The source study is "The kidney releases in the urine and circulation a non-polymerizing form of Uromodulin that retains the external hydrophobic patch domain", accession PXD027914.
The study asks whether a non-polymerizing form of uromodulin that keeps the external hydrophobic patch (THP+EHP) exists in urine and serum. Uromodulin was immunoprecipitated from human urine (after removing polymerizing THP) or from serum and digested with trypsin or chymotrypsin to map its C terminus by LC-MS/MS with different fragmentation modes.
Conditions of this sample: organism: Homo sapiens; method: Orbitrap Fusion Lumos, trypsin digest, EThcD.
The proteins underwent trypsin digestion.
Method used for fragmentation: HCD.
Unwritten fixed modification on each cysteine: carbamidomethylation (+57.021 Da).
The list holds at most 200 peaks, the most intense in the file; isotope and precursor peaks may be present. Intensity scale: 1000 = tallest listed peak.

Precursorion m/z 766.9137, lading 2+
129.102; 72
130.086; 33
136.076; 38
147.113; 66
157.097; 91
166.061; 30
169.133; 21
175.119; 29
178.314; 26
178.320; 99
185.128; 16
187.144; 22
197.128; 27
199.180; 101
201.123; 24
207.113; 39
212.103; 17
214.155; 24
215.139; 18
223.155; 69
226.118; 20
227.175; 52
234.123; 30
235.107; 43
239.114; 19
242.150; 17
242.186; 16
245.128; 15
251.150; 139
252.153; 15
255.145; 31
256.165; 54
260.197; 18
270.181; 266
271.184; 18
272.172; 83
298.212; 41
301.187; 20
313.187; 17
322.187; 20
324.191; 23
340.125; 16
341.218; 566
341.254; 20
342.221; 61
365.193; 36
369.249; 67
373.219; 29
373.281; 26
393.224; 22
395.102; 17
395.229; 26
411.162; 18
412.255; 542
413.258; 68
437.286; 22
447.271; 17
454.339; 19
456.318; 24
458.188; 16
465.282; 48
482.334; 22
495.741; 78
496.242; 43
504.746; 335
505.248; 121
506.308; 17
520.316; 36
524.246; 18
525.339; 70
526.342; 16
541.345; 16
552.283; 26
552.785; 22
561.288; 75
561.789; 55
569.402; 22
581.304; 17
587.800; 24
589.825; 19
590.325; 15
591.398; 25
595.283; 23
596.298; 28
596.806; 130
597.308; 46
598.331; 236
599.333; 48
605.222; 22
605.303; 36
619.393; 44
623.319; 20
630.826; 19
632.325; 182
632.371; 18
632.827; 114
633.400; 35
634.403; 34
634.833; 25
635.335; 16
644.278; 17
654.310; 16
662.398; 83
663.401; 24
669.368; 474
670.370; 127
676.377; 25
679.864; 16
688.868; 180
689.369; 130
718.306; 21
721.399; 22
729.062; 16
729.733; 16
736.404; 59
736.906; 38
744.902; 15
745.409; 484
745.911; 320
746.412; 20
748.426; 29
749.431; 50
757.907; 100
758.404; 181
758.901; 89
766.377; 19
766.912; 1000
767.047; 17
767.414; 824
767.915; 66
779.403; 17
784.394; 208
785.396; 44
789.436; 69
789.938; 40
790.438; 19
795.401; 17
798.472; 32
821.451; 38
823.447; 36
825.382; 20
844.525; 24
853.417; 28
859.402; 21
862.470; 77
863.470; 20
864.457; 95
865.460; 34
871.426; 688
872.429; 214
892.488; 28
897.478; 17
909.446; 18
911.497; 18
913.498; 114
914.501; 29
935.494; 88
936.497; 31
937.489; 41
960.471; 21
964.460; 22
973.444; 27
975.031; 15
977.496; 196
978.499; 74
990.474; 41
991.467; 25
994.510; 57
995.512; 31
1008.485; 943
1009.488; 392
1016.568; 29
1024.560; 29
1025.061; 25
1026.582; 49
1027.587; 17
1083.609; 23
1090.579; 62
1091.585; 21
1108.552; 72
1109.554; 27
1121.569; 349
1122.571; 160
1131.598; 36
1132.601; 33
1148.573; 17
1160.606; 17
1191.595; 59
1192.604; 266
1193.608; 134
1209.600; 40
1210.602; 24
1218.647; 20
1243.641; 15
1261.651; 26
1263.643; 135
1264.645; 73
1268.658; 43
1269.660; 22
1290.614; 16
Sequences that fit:
  (+43.01)-LLAALHSDAPQTPR, high
Modified residues: carbamylation on the N-terminus
Molecular formula: C66H109N21O21
Monoisotopic mass: 1531.8107 Da
Share of listed intensity explained: 71%
Backbone bonds with an ion: 12 of 13
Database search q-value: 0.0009
Measured neutral mass: 1531.813 Da
Residues whose order the peaks leave open: P10-Q11
Marked peaks:
| m/z | ion |
|---|---|
| 129.10 | a1 |
| 157.10 | b1 |
| 175.12 | y1 |
| 185.13 | int LA |
| 223.16 | int LH-CO |
| 226.12 | int PQ |
| 242.19 | a2 |
| 251.15 | int LH |
| 252.15 | int LH isotope |
| 255.15 | y2-NH3 |
| 256.17 | int LAA |
| 270.18 | b2 |
| 271.18 | b2 isotope |
| 272.17 | y2 |
| 322.19 | int ALH |
| 340.13 | int HSD |
| 341.22 | b3 |
| 342.22 | b3 isotope |
| 369.25 | int LAAL |
| 373.22 | y3 |
| 393.22 | int AALH |
| 411.16 | int HSDA |
| 412.26 | b4 |
| 413.26 | b4 isotope |
| 495.74 | y9-H2O(2+) |
| 496.24 | y9-H2O(2+) isotope |
| 504.75 | y9(2+) |
| 505.25 | y9(2+) isotope |
| 525.34 | b5 |
| 526.34 | b5 isotope |
| 552.28 | y10-H2O(2+) |
| 552.79 | y10-H2O(2+) isotope |
| 561.29 | y10(2+) |
| 561.79 | y10(2+) isotope |
| 581.30 | y5-NH3 |
| 587.80 | y11-H2O(2+) |
| 596.81 | y11(2+) |
| 597.31 | y11(2+) isotope |
| 598.33 | y5 |
| 599.33 | y5 isotope |
| 623.32 | y12-H2O(2+) |
| 632.33 | y12(2+) |
| 632.83 | y12(2+) isotope |
| 634.40 | a6 |
| 662.40 | b6 |
| 663.40 | b6 isotope |
| 669.37 | y6 |
| 670.37 | y6 isotope |
| 688.87 | y13(2+) |
| 689.37 | y13(2+) isotope |
| 749.43 | b7 |
| 757.91 | prec-H2O(2+) |
| 758.40 | prec-NH3(2+) |
| 758.90 | prec-NH3(2+) isotope |
| 766.91 | prec(2+) |
| 767.41 | prec(2+) isotope |
| 767.92 | prec(2+) 2nd isotope |
| 784.39 | y7 |
| 785.40 | y7 isotope |
| 853.42 | y8-H2O |
| 864.46 | b8 |
| 865.46 | b8 isotope |
| 871.43 | y8 |
| 872.43 | y8 isotope |
| 935.49 | b9 |
| 936.50 | b9 isotope |
| 990.47 | y9-H2O |
| 1008.49 | y9 |
| 1009.49 | y9 isotope |
| 1121.57 | y10 |
| 1122.57 | y10 isotope |
| 1160.61 | b11 |
| 1192.60 | y11 |
| 1193.61 | y11 isotope |
| 1243.64 | b12-H2O |
| 1261.65 | b12 |
| 1263.64 | y12 |
| 1264.65 | y12 isotope |